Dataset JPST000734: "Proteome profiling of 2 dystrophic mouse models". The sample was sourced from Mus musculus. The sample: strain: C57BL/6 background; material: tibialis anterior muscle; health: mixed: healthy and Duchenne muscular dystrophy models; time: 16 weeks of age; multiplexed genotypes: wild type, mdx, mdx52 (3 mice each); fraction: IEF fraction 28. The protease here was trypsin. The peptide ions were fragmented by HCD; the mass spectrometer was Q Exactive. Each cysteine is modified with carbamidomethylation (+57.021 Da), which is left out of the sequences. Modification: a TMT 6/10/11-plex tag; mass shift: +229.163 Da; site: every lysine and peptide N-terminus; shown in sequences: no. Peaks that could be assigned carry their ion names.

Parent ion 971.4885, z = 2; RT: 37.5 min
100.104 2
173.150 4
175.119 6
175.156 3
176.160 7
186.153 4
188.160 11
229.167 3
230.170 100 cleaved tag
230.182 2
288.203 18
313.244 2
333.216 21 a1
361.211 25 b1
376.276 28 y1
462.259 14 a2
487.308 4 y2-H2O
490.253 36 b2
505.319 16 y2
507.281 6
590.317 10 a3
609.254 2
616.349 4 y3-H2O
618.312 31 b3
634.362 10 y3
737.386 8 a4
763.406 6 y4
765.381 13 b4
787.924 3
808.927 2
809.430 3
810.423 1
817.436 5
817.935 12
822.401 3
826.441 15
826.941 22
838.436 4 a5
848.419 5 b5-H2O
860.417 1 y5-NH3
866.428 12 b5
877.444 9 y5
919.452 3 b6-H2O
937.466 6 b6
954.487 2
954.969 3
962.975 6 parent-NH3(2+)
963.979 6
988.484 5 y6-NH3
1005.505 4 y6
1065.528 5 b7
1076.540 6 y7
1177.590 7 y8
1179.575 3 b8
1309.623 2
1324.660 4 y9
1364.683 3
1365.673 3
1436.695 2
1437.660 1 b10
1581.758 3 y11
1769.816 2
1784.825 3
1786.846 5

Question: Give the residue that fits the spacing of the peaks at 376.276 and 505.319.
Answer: The residue mass of glutamate (E) is 129.043, which matches the gap of 129.043.

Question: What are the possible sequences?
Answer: MEQFTAQNEEEK
Match confidence: very strong, 99%
Other contenders: nothing close

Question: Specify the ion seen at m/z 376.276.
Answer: You are looking at y1 at m/z 376.276, which corresponds to the last residue (K), charge 1+.

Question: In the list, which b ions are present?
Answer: b1, b2, b3, b4, b5, b6, b7, b8 and b10.

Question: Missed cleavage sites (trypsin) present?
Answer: No, none.